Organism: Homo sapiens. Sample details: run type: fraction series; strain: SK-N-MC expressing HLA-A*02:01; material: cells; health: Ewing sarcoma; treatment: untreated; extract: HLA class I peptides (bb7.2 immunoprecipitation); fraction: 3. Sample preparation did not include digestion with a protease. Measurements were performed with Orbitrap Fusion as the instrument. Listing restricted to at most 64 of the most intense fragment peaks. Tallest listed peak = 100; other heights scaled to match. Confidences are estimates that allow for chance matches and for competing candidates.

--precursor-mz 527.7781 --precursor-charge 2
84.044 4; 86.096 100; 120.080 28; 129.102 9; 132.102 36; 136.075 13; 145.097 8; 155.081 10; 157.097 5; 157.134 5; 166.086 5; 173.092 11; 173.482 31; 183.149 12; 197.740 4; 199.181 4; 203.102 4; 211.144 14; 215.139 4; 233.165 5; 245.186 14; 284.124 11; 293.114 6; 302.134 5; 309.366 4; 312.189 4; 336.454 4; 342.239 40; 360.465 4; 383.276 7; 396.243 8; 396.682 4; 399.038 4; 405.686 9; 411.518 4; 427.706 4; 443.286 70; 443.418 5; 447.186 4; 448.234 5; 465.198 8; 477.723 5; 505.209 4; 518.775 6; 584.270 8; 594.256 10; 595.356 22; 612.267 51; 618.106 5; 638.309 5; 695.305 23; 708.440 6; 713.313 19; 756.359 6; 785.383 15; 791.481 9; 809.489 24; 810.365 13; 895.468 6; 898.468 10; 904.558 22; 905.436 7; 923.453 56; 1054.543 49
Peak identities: y1 132.102; y2 245.186; y3 342.239; y4 443.286; b2 173.092; b3 302.134; b4 465.198; b5 612.267; b6 713.313; b7 810.365; b8 923.453; b2-H2O 155.081; b3-H2O 284.124; b4-H2O 447.186; b5-H2O 594.256; b6-H2O 695.305; b8-H2O 905.436; a2 145.097; a5 584.270; p-H2O^2 518.775; p 1054.543; int(PL-CO) 183.149; int(PL) 211.144; int(EY) 293.114; int(TPL) 312.189; imm(E-H2O) 84.044; imm(L/I) 86.096; imm(F) 120.080; imm(Y) 136.075
Ranking: {"ATEYFTPLL": "very high"}
Mods: none
Error: +3.2 ppm
Share of listed intensity explained: 70%
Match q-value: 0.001
From protein: Kelch-like protein 11 (KLHL11, Q9NVR0)
Location: 118-126
Organism: Homo sapiens